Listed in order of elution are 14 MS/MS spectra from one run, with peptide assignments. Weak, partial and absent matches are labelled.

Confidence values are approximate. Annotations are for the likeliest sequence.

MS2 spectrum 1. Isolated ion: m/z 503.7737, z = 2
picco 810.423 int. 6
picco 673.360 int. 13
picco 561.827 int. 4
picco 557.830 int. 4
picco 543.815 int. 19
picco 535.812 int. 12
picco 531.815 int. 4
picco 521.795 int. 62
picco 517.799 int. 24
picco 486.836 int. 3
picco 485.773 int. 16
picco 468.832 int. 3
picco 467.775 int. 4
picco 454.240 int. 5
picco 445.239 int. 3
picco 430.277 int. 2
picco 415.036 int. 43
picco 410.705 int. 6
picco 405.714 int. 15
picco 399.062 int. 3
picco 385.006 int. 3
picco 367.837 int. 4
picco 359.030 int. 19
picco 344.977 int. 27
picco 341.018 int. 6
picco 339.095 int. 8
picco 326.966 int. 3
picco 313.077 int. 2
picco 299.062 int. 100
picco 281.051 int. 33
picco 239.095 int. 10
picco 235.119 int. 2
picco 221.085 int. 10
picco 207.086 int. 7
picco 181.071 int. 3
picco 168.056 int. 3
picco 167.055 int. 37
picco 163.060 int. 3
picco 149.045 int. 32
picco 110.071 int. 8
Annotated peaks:
imm(H)	110.071
y8++	405.714
y4	430.277
y9-H2O++	445.239
y9++	454.240
y7	673.360
y8	810.423
Candidate: VPHGADGVVR
Reliability: fairly high, 90%
Runners-up: nothing close
Precursor mass error: -2.7 ppm
Protein match: DNA-directed RNA polymerase subunit beta (rpoB, Q04IK6)
Neutral mass: 1005.533 Da

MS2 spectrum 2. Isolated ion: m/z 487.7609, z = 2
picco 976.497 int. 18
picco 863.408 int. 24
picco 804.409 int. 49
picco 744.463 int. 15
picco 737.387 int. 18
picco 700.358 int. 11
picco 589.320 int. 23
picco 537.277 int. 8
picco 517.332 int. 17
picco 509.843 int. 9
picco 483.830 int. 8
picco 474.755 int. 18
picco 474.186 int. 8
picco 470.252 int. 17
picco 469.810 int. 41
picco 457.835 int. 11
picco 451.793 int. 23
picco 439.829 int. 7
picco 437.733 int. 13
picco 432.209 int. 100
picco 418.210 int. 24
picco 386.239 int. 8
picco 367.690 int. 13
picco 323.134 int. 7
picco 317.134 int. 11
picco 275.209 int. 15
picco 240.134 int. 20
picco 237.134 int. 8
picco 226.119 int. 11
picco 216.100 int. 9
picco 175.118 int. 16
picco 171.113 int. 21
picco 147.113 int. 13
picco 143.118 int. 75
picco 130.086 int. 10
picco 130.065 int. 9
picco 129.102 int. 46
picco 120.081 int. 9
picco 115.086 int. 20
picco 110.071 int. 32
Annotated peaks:
y1-H2O	129.102
y1-NH3	130.086
a2	143.118
y1	147.113
b2	171.113
b3-H2O	240.134
int(SQEE)	474.186
y5	589.320
y6-NH3	700.358
y7	804.409
Candidate: GLSQEELAK
Reliability: fairly high, 90%
Runners-up: nothing close
Precursor mass error: -0.8 ppm
Protein match: Large ribosomal subunit protein uL29 (rpmC, Q04MM8)
Neutral mass: 973.507 Da

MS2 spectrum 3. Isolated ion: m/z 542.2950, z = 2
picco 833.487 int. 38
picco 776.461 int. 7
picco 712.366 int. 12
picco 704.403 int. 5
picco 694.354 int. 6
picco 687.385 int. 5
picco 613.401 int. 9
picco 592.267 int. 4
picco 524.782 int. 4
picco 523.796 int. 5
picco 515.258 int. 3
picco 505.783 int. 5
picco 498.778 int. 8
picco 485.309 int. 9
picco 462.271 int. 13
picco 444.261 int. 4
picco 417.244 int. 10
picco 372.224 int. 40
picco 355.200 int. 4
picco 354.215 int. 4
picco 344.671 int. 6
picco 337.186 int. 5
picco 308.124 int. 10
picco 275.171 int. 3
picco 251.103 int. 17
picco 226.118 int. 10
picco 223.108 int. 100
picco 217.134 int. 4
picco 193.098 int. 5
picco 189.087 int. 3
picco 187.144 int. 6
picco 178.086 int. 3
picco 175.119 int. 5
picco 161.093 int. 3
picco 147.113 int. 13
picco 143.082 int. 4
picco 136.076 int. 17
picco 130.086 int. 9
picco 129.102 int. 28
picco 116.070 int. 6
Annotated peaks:
y1-H2O	129.102
y1-NH3	130.086
imm(Y)	136.076
y1	147.113
a2	223.108
int(PQ)	226.118
b2	251.103
y2	275.171
b3	308.124
y3-H2O	354.215
y3-NH3	355.200
y3	372.224
y7++	417.244
int(GYKL)	462.271
y4	485.309
y8++	498.778
y5	613.401
b6-H2O	694.354
b6	712.366
y6	776.461
y7	833.487
Candidate: SYGYKLPQK
Reliability: high, 99%
Runners-up: nothing close
Precursor mass error: -0.6 ppm
Protein match: Large ribosomal subunit protein uL4 (rplD, Q04MN5)
Neutral mass: 1082.575 Da

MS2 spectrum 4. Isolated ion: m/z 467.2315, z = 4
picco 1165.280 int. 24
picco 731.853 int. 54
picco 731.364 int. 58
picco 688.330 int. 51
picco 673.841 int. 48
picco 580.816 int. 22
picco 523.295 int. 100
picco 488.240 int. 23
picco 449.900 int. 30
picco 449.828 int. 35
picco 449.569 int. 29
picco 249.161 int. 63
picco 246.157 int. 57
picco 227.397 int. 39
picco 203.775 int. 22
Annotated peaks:
a2	249.161
y11+++	449.569
y11+++ isotope	449.900
y8++	523.295
y9++	580.816
y11++	673.841
y12++	731.364
Candidate: YIGADGEDHRPVMIHR
Reliability: fairly high, 90%
Runners-up: nothing close
Precursor mass error: -1.8 ppm
Protein match: Threonine--tRNA ligase (thrS, Q04JD7)
Neutral mass: 1864.897 Da

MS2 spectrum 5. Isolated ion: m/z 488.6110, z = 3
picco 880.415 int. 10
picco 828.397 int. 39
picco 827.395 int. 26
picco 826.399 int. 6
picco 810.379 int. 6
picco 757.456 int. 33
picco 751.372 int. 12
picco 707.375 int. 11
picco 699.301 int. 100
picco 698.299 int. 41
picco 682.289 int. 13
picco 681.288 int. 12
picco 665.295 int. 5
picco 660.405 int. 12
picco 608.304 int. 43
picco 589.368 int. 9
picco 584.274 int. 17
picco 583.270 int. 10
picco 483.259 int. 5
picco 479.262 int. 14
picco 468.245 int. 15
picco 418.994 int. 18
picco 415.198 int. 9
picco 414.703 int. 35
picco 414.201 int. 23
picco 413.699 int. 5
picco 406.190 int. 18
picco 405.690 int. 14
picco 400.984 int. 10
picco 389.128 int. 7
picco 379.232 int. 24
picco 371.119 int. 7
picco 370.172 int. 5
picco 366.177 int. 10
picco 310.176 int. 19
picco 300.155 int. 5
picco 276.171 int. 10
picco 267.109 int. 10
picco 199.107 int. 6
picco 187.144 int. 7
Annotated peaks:
b2	267.109
b3	366.177
int(PASN)	370.172
y7++	379.232
b4	479.262
int(PASNI)	483.259
y5	589.368
b5	608.304
y6	660.405
b6	707.375
y7	757.456
Candidate: HEVLEVPASNIKK
Reliability: high, 99%
Runners-up: nothing close
Precursor mass error: -2.2 ppm
Protein match: Small ribosomal subunit protein uS8 (rpsH, Q04MM2)
Neutral mass: 1462.811 Da

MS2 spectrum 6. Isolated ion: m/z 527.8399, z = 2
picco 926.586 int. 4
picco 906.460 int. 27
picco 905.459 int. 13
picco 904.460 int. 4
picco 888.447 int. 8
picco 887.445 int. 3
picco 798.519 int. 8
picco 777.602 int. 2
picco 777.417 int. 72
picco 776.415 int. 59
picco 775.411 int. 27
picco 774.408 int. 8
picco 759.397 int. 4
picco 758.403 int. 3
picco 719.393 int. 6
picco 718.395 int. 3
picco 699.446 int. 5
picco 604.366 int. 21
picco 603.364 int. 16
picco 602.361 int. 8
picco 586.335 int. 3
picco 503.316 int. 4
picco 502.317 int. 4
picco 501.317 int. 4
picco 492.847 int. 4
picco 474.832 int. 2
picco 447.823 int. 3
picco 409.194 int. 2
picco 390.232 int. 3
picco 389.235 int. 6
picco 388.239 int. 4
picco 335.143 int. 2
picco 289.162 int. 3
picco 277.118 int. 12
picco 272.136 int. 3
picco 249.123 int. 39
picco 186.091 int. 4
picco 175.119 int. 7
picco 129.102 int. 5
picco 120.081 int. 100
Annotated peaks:
y1	175.119
y6	699.446
y7	798.519
y8	926.586
Candidate: KQVAVLQIR
Reliability: fairly high, 90%
Runners-up: nothing close
Precursor mass error: -0.6 ppm
Protein match: Asparagine--tRNA ligase (asnS, Q04JK7)
Neutral mass: 1053.665 Da

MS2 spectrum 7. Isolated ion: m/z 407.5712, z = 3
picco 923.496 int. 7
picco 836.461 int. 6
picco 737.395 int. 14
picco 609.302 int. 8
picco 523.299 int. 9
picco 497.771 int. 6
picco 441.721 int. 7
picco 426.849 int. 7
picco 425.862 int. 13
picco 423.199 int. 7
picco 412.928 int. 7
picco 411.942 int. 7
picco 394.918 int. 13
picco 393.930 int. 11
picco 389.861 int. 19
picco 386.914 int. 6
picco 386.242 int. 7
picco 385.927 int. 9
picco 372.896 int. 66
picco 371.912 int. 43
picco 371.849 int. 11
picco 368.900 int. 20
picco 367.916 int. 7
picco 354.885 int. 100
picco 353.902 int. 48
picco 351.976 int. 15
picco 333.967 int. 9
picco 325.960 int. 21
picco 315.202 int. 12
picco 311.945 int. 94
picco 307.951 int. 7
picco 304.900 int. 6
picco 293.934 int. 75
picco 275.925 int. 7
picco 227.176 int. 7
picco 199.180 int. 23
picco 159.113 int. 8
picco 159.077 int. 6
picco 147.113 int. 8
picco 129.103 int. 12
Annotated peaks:
y1-H2O	129.103
y1	147.113
a2	199.180
b2	227.176
y3	315.202
y4	386.242
y10++	497.771
y5	523.299
y7	737.395
y8	836.461
y9	923.496
Candidate: LLASVDVHAPAK
Reliability: fairly high, 90%
Runners-up: nothing close
Precursor mass error: -0.6 ppm
Protein match: Endopeptidase O (pepO, A0A0H2ZQ35)
Neutral mass: 1219.692 Da

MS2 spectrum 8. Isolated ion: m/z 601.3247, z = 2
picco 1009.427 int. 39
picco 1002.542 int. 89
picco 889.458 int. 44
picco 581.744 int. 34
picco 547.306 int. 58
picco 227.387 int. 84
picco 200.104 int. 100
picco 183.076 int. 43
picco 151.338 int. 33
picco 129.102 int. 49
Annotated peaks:
y1-H2O	129.102
b2-NH3	183.076
b2	200.104
y5	547.306
y8	889.458
y9	1002.542
Candidate: AQLENVSAELK
Reliability: fairly high, 90%
Runners-up: nothing close
Precursor mass error: -0.1 ppm
Protein match: Homoserine dehydrogenase (hom, A0A0H2ZNU7)
Neutral mass: 1200.635 Da

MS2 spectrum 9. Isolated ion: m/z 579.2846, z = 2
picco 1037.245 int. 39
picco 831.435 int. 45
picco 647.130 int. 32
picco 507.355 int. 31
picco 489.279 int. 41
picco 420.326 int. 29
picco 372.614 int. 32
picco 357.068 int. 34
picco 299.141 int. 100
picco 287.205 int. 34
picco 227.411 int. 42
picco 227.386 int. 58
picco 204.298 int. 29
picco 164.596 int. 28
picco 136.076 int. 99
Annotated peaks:
imm(Y)	136.076
a2	299.141
y4	489.279
y8	831.435
Candidate: YYVGADGVWK
Reliability: low, 60%
Runners-up: nothing close
Neutral mass: 1156.555 Da

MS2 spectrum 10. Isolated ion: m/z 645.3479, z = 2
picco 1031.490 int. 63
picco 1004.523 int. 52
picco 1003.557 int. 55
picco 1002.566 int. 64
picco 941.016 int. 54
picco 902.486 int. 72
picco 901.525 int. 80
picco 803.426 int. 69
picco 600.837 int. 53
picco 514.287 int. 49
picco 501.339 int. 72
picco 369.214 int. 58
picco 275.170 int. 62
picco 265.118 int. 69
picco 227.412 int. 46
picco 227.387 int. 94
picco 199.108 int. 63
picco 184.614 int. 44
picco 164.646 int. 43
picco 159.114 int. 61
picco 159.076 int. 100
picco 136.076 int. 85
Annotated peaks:
b2	159.076
y2	275.170
y4	501.339
y11-H2O++	600.837
y8	901.525
y9	1002.566
Candidate: ASETGTLELLQK
Reliability: fairly high, 90%
Runners-up: nothing close
Precursor mass error: -4.8 ppm
Protein match: DegV domain-containing protein SP_0742 (SP_0742, Q97RQ6)
Neutral mass: 1288.681 Da

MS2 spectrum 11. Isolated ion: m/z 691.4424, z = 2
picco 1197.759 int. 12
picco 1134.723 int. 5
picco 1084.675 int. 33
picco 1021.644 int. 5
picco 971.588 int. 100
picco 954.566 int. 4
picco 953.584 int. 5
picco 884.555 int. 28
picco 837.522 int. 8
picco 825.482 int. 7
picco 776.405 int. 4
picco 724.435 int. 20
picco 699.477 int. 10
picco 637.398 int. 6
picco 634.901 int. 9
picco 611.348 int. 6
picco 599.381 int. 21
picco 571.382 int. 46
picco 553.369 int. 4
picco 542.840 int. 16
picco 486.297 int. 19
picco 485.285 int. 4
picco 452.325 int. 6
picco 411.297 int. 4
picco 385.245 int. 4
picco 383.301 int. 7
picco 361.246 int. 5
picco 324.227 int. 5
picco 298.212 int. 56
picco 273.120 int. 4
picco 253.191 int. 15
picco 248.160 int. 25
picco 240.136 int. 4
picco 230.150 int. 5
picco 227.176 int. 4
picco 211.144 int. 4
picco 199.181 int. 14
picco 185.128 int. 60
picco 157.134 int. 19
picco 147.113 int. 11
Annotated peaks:
a2	157.134
b2	185.128
int(IL-CO)	199.181
int(IL)	227.176
b3	298.212
a4	383.301
b4	411.297
y4-H2O	485.285
y8++	486.297
y9++	542.840
y10++	599.381
y8-H2O	953.584
y8-NH3	954.566
y8	971.588
y9	1084.675
y10	1197.759
Candidate: AILLLLLEEAKR
Reliability: fairly high, 90%
Runners-up: nothing close
Precursor mass error: -0.1 ppm
Neutral mass: 1380.870 Da

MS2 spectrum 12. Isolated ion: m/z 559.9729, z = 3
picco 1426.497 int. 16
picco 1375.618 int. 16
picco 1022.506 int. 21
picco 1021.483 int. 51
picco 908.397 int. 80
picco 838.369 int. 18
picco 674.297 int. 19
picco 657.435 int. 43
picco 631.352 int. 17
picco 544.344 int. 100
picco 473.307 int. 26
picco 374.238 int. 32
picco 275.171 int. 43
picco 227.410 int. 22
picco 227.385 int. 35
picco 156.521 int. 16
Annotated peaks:
y3	275.171
y4	374.238
y5	473.307
y6	544.344
b6	674.297
b8	908.397
b9	1021.483
Candidate: SAEEKEYALIAVVAGK
Reliability: fairly high, 90%
Runners-up: nothing close
Precursor mass error: -1.0 ppm
Protein match: DhaL domain-containing protein (SPD_0403, A0A0H2ZQS9)
Neutral mass: 1676.897 Da

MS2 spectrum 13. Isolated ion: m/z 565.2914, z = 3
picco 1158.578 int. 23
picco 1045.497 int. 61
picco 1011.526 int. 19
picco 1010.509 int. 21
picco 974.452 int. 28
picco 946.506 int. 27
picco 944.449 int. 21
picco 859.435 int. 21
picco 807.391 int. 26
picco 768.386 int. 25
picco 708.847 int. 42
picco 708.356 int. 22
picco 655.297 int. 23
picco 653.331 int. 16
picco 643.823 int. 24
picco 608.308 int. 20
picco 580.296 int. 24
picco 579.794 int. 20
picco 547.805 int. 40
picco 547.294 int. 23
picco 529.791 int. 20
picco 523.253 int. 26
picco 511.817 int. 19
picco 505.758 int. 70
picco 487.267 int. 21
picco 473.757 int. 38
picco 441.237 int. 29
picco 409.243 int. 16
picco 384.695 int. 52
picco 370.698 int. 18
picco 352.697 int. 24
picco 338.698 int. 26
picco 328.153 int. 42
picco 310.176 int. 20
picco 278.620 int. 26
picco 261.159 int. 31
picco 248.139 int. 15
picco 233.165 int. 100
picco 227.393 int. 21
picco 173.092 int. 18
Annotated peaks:
a2	233.165
b2	261.159
y4	487.267
y9++	523.253
y10++	579.794
y10++ isotope	580.296
y11++	653.331
y12-H2O++	708.356
y12-NH3++	708.847
y7	859.435
y8	974.452
y9	1045.497
y10	1158.578
Candidate: FIQFIADDKEWGPK
Reliability: high, 99%
Runners-up: nothing close
Precursor mass error: +0.7 ppm
Protein match: Sugar ABC transporter, sugar-binding protein (SPD_1495, A0A0H2ZL68)
Neutral mass: 1692.852 Da

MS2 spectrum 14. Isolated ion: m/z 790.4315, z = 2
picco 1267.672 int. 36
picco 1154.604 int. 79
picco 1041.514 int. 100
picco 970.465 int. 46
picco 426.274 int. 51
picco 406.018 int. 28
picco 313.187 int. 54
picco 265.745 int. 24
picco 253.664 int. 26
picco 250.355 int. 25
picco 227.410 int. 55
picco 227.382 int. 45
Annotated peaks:
b3	313.187
b4	426.274
y7	970.465
y8	1041.514
y9	1154.604
y10	1267.672
Candidate: ALQLLAQNYLYNR
Reliability: fairly high, 90%
Runners-up: nothing close
Precursor mass error: -2.1 ppm
Protein match: RNA-binding protein KhpB (kphB, A0A0H2ZPS7)
Neutral mass: 1578.848 Da

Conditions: The sample material stems from Streptococcus pneumoniae D39. Cells grown in C+Y to OD600 0.2, detergent lysis and sonication, GFP-Trap pull-down; on-bead miST digestion (deoxycholate, chloroacetamide, Trypsin/LysC), SCX desalting; LC-MS/MS on Orbitrap Exploris 480. Sample details: strain: D39; material: cell lysate; medium: C+Y medium; time: exponential phase (OD600 0.2); extract: GFP-Trap pull-down. The enzyme used for digestion was trypsin. Measurements were performed with Orbitrap Exploris 480 as the instrument.